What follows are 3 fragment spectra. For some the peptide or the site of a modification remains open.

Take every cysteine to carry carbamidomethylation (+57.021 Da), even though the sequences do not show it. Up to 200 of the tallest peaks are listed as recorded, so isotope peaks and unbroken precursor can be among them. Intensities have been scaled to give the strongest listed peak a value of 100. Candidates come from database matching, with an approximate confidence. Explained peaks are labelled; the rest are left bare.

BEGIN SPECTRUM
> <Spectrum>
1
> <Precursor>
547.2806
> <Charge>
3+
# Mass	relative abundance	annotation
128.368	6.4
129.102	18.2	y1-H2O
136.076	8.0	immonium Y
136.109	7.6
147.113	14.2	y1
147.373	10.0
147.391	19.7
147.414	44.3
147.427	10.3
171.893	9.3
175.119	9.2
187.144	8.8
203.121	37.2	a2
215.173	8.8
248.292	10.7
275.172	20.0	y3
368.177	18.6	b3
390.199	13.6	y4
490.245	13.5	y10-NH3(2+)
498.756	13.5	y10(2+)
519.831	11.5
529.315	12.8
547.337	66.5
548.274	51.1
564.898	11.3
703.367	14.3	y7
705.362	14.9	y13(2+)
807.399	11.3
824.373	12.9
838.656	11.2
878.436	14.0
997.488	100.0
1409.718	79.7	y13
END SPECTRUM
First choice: MVHYLVGHAEIN[+0.9840]GAK - almost certain, 99%

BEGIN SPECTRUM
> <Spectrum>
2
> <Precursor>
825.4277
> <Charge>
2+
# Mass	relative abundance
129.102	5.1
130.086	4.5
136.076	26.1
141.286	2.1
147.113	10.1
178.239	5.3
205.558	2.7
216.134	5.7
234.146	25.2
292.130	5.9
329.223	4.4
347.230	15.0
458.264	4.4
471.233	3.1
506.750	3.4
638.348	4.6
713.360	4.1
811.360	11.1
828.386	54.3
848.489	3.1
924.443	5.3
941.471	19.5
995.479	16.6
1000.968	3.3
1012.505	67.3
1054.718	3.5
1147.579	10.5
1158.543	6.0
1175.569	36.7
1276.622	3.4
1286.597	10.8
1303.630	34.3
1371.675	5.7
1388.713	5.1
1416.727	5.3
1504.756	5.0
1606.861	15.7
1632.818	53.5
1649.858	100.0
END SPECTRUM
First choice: no reliable match

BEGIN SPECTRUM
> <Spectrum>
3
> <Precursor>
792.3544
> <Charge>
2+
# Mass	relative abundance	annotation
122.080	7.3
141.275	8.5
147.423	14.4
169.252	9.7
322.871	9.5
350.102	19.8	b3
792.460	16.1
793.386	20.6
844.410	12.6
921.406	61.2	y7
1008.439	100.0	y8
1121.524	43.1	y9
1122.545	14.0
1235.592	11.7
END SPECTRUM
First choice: SDM[+15.9949]ILSPQDW[+31.9898]TSR - less likely, 35% / anything else - more likely than not, 65%

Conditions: The study covers Spodoptera frugiperda and Trichoplusia ni. For digestion, trypsin was used. Processing: isotope clusters collapsed and converted to charge 1; other peaks left as measured.